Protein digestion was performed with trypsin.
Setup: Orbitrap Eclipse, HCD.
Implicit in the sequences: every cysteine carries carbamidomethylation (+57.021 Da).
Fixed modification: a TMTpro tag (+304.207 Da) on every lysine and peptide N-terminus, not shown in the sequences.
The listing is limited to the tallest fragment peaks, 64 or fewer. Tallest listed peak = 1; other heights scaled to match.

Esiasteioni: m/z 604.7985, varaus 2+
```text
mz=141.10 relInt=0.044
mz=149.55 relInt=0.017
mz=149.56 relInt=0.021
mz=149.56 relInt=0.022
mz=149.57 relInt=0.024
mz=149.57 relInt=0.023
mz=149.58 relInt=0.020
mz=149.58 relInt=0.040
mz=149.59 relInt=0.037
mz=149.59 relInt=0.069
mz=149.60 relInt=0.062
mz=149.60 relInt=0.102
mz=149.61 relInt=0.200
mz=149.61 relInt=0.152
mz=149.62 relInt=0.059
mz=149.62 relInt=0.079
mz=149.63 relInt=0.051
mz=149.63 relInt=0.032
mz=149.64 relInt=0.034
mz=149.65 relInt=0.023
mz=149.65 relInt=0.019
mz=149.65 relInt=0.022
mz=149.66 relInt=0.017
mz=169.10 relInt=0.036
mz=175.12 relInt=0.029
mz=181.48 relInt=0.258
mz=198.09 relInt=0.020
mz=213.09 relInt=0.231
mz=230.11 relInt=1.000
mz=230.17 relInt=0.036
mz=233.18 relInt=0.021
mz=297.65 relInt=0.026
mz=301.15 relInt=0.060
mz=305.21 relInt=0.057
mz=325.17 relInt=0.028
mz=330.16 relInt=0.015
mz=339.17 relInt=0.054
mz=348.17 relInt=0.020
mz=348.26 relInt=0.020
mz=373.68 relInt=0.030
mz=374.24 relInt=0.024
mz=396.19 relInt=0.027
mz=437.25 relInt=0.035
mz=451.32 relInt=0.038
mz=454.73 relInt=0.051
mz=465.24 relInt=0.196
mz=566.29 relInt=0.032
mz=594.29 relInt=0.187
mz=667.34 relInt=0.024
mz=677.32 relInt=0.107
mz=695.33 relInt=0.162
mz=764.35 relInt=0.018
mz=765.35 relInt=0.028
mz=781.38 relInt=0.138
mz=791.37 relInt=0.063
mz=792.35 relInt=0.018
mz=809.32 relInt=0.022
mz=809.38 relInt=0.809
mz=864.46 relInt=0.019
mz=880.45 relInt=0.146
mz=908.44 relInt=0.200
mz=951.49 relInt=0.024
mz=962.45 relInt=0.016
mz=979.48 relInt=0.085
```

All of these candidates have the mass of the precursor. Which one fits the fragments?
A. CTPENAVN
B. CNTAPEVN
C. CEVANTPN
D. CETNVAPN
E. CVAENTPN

Selected: D, CETNVAPN. How many b and y ions match? 2 for A, 1 for B, 4 for C, 8 for D and 3 for E.

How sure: confident
Annotation: {"230.11": "y2 +PN", "301.15": "y3 +A", "465.24": "b1 +C", "594.29": "b2 +E", "695.33": "b3 +T", "809.38": "b4 +N", "908.44": "b5 +V", "979.48": "b6 +A", "213.09": "y2-NH3", "677.32": "b3-H2O", "791.37": "b4-H2O", "792.35": "b4-NH3", "962.45": "b6-NH3", "437.25": "a1", "566.29": "a2", "667.34": "a3", "781.38": "a4", "880.45": "a5", "951.49": "a6", "141.10": "int(AP-CO)", "169.10": "int(AP)", "305.21": "intact tag"}